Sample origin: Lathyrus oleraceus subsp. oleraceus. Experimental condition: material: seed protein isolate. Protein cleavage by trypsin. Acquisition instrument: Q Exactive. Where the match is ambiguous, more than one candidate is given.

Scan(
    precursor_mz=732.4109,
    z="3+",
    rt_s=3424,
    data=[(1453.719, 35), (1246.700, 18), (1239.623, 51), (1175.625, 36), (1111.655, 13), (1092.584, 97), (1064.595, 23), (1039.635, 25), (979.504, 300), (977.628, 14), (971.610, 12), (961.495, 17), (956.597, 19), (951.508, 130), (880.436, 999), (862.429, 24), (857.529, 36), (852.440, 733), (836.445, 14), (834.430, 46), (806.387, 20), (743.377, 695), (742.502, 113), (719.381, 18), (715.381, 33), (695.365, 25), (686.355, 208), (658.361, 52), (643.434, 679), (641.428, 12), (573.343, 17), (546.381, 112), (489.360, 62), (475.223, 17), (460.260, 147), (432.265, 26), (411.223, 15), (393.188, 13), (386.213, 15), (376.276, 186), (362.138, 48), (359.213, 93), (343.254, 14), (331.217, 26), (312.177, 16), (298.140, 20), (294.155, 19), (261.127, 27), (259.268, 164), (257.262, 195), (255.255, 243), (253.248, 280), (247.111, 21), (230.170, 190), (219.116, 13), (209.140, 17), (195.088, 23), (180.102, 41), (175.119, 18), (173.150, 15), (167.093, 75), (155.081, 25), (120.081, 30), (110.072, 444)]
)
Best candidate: [TMT6plex]-ETPEGHVIM[Oxidation]VDVPGLK[TMT6plex]
Probability: 0.99
Monoisotopic mass: 2194.2073 Da; Backbone bonds with an ion: 14 of 15; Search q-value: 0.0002; Source protein: 22.7 kDa class IV heat shock protein (HSP22.7, P19244); Species: Pisum sativum; Observed mass: 2194.211 Da; Order not fixed by the main ion series: P3-E4
Matched peaks:
- 110.07: immonium H
- 155.08: internal-PG
- 167.09: internal-GH-CO
- 195.09: internal-GH
- 219.12: internal-M[Oxidation]V-CO
- 230.17: intact tag
- 247.11: internal-M[Oxidation]V
- 261.13: internal-IM[Oxidation]
- 294.16: internal-GHV
- 331.22: a1
- 359.21: b1
- 362.14: internal-M[Oxidation]VD
- 376.28: y1
- 411.22: internal-VDVP
- 432.27: a2
- 460.26: b2
- 475.22: internal-IM[Oxidation]VD
- 489.36: y2
- 546.38: y3
- 643.43: y4
- 658.36: a4
- 686.36: b4
- 715.38: a5
- 742.50: y5
- 743.38: b5
- 852.44: a6
- 857.53: y6
- 862.43: b6-H2O
- 880.44: b6
- 951.51: a7
- 956.60: y7
- 961.50: b7-H2O
- 979.50: b7
- 1039.64: y8-CH4SO
- 1064.60: a8
- 1092.58: b8
- 1175.63: b9-CH4SO
- 1239.62: b9
- 1453.72: b11